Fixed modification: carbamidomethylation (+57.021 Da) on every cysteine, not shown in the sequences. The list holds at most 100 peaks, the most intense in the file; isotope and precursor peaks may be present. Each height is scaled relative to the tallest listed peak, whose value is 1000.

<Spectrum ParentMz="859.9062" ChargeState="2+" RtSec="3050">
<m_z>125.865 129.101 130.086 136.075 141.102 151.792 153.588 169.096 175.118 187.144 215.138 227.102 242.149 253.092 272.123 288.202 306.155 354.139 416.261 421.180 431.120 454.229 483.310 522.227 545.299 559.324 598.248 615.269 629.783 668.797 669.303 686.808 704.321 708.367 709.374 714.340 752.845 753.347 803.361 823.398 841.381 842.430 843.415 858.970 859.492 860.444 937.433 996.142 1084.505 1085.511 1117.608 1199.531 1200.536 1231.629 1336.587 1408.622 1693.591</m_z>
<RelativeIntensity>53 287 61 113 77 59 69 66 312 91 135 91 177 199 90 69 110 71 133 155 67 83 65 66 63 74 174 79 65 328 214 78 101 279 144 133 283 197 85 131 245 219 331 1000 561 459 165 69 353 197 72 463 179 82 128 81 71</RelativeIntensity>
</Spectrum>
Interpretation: ITPAHDFNDYEAGLR - 99%
PTMs: none
Formula: C76H111N21O25
Cleavages seen: 13 of 14
Protein's organism: Nitrospira moscoviensis
Measured neutral mass: 1717.798 Da
Ions assigned:
y1+ +R: 175.12
y2+ +L: 288.20
y4+ +AG: 416.26
y5+ +E: 545.30
y6+ +Y: 708.37
y7+ +D: 823.40
y8+ +N: 937.43
y9+ +F: 1084.51
y10+ +D: 1199.53
y11+ +H: 1336.59
y11++: 668.80
y12++ +A: 704.32
y13++ +P: 752.85
y14++ +T: 803.36
b2+ +IT: 215.14
a2+: 187.14
PA-CO internal: 141.10
PA internal: 169.10
AGL internal: 242.15
HD internal: 253.09
PAH internal: 306.16
PAHD internal: 421.18
immonium Y: 136.08
y11++ 13C: 669.30
y6+ 13C: 709.37
y13++ 13C: 753.35
y9+ 13C: 1085.51
y10+ 13C: 1200.54

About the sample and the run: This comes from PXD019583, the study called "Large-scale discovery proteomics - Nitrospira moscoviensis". Taxon: Nitrospira moscoviensis. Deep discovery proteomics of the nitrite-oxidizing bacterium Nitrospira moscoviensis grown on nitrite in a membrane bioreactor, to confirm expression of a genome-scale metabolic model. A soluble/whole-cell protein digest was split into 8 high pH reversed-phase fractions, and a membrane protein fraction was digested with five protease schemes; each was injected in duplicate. Recorded for this sample: run type: fraction series; strain: M-1; genome: NZ_CP011801.1; material: cells; medium: NOB mineral salts medium with nitrite; setting: membrane bioreactor, steady state; extract: soluble protein fraction, high pH reversed-phase fractionated; fraction: high pH fraction 3. Digestion enzyme: trypsin. The mass spectrometer used for acquisition was Q Exactive.